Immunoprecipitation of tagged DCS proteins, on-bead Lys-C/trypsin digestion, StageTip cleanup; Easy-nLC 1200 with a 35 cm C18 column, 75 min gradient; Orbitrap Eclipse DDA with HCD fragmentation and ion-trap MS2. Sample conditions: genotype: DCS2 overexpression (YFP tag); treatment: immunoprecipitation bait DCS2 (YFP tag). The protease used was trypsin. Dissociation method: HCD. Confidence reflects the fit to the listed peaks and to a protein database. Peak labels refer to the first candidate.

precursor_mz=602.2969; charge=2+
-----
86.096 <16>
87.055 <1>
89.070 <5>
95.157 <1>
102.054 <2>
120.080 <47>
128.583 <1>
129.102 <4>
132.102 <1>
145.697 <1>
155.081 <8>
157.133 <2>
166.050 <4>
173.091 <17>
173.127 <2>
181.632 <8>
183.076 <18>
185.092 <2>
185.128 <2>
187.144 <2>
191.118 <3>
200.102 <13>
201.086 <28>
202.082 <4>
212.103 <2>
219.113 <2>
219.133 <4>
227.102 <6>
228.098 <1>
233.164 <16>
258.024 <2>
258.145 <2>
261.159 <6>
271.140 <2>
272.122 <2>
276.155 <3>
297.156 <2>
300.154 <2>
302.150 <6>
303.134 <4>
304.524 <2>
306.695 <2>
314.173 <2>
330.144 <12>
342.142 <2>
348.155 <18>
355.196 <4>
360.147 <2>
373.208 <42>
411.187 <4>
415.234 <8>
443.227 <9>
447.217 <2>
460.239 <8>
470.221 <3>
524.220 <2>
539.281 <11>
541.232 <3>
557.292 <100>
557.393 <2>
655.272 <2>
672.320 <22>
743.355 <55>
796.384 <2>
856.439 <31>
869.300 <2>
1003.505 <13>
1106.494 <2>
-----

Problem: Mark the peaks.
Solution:
- 276.155: y2
- 373.208: y3
- 460.239: y4
- 557.292: y5
- 672.320: y6
- 743.355: y7
- 856.439: y8
- 1003.505: y9
- 201.086: b2
- 348.155: b3
- 129.102: y1-18
- 258.145: y2-18
- 355.196: y3-18
- 539.281: y5-18
- 183.076: b2-18
- 330.144: b3-18
- 443.227: b4-18
- 102.054: a1
- 173.091: a2
- 157.133: LA-28 internal
- 185.092: PS internal
- 185.128: LA internal
- 191.118: AF-28 internal
- 219.113: AF internal
- 227.102: PE internal
- 233.164: FL-28 internal
- 261.159: FL internal
- 300.154: LAD internal
- 411.187: PSPE internal
- 86.096: imm. L/I
- 120.080: imm. F

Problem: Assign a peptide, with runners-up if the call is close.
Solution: EAFLADPSPEK
Match confidence: 99%

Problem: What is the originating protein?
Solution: Aspartate aminotransferase, mitochondrial (ASP1, P46643), residues 49 to 59 (not unique: other genes encoding it, 2).

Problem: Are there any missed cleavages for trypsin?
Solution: Count: 0.